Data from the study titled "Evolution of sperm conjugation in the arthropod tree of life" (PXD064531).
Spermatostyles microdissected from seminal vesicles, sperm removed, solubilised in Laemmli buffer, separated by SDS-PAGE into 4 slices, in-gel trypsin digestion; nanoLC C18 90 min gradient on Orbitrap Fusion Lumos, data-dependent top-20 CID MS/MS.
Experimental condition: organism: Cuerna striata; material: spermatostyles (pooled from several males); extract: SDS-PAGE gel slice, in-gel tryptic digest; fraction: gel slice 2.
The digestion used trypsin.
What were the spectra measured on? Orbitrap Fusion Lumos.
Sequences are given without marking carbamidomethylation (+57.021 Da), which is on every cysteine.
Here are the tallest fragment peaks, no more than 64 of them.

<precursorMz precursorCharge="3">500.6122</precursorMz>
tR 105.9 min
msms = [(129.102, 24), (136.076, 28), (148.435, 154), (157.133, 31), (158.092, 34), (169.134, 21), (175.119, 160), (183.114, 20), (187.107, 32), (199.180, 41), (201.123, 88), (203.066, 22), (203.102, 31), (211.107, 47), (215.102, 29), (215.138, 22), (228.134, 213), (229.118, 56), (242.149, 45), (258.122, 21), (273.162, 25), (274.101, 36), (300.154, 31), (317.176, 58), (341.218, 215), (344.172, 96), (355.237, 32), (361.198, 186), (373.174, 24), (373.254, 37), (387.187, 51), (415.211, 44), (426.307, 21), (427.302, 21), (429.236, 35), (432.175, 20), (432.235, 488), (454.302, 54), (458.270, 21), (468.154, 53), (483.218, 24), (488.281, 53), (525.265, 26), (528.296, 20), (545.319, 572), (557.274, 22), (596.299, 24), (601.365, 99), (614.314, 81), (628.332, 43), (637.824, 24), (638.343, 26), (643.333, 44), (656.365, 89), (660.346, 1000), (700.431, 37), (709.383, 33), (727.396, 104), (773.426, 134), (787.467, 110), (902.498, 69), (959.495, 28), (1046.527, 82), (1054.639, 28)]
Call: VQILSDALDLAWR
Reliability: high
Modified residues: none
Elemental formula: C68H110N18O20
Monoisotopic mass: 1498.8144 Da
Explained intensity: 75%
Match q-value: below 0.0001
From protein: Aminopeptidase (g.27940, A0A1B6GC72)
Location: 639-651
Measured neutral mass: 1498.815 Da
Marked peaks:
- y1-NH3+, 158.092
- y1+, 175.119
- int(LS-H2O), 183.114
- int(LS), 201.123
- int(SD), 203.066
- b2-NH3+, 211.107
- b2+, 228.134
- int(LD), 229.118
- int(QI), 242.149
- int(AW), 258.122
- y4++, 273.162
- int(SDA), 274.101
- int(DAL), 300.154
- b3+, 341.218
- y2-NH3+, 344.172
- y2+, 361.198
- int(LSDA), 387.187
- y3-NH3+, 415.211
- a4+, 426.307
- int(ILSD), 429.236
- y3+, 432.235
- b4+, 454.302
- y4-NH3+, 528.296
- y4+, 545.319
- y11-NH3++, 628.332
- b6+, 656.365
- y5+, 660.346
- b7-H2O+, 709.383
- b7+, 727.396
- y6+, 773.426
- y8+, 959.495
- y9+, 1046.527